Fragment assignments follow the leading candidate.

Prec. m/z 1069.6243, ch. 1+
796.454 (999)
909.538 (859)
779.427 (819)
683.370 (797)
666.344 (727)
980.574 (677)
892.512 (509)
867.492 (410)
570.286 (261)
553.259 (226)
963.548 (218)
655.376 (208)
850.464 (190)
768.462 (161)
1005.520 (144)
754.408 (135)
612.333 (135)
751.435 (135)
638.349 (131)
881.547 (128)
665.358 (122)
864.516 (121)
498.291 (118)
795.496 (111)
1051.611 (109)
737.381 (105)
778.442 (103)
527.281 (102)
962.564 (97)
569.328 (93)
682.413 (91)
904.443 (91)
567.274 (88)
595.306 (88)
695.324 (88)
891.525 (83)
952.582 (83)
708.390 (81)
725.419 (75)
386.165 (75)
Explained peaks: b5 at 527.28, b7 +GV at 683.37, b8 +L at 796.45, b9 +L at 909.54, b10 +A at 980.57, y8-18 at 754.41, b6-17 at 567.27, b7-18 at 665.36, b7-17 at 666.34, b8-18 at 778.44, b8-17 at 779.43, b9-18 at 891.53, b9-17 at 892.51, b10-18 at 962.56, b10-17 at 963.55, a7 at 655.38, a8 at 768.46, a9 at 881.55, a10 at 952.58, precursor-18 at 1051.61, internal NDGV at 386.17
Top hit: ILANDGVLLAA
Assignment confidence: confident
Elemental formula: C48H84N12O15
Monoisotopic mass: 1068.6179 Da
Mass error: -0.8 ppm
Backbone bonds with an ion: 5 of 10
Order not shown by the fragments: I1-D5, G6-V7

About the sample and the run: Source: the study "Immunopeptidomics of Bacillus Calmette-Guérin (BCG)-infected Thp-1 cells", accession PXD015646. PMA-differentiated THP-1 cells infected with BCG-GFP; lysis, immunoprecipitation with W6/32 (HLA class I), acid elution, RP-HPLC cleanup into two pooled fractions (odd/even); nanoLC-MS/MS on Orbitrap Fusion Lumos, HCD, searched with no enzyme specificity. The sample: organism: Homo sapiens infected with Mycobacterium bovis BCG; strain: THP-1; material: macrophage-like cells (PMA-differentiated); treatment: infection with BCG-GFP; extract: HLA class I-bound peptides (W6/32 immunoprecipitation); fraction: pooled even HPLC fractions. Enzyme field: none; sample not digested. The spectra were recorded on Orbitrap Fusion Lumos.